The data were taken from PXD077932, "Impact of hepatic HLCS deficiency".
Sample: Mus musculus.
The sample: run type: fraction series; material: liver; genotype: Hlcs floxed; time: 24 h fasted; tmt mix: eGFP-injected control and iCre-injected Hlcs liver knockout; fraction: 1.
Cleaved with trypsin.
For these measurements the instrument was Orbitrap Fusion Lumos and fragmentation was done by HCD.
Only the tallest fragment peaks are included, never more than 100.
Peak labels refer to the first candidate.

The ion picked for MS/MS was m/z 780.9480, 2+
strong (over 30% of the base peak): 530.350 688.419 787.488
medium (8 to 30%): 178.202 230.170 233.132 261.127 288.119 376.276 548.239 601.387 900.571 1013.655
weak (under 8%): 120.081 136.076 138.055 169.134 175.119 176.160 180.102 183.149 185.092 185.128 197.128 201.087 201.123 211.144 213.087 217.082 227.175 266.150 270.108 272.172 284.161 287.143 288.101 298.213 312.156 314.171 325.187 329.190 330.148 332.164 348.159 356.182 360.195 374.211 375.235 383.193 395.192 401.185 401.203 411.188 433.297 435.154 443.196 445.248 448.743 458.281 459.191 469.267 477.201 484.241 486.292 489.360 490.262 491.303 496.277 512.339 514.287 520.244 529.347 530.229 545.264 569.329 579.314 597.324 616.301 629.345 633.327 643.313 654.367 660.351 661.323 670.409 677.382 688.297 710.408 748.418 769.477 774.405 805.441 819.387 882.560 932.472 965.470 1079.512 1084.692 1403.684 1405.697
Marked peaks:
376.28 → y1 +K[TMT6plex]
433.30 → y2 +G
530.35 → y3 +P
601.39 → y4 +A
688.42 → y5 +S
787.49 → y6 +V
900.57 → y7 +L
1013.66 → y8 +L
1084.69 → y9 +A
261.13 → b2 +M[Oxidation]L
348.16 → b3 +S
477.20 → b4 +E
548.24 → b5 +A
661.32 → b6 +L
774.41 → b7 +L
512.34 → y3-H2O
670.41 → y5-H2O
769.48 → y6-H2O
882.56 → y7-H2O
197.13 → b2-CH4SO
284.16 → b3-CH4SO
330.15 → b3-H2O
459.19 → b4-H2O
484.24 → b5-CH4SO
530.23 → b5-H2O
597.32 → b6-CH4SO
643.31 → b6-H2O
710.41 → b7-CH4SO
233.13 → a2
520.24 → a5
633.33 → a6
185.13 → internal AL
201.09 → internal EA
201.12 → internal LS
217.08 → internal SE
227.18 → internal LL
270.11 → internal SEA-H2O
288.12 → internal SEA
298.21 → internal ALL
314.17 → internal EAL
401.20 → internal LSEA
230.17 → tag ion
Proposed sequence: M[Oxidation]LSEALLVSAPGK[TMT6plex]
Posterior probability: 99%
Modified residues: oxidation on M1 and a TMT 6/10/11-plex tag on K13
Calculated monoisotopic mass: 1559.8796 Da
Intensity explained: 77%
Precursor neutral mass: 1559.881 Da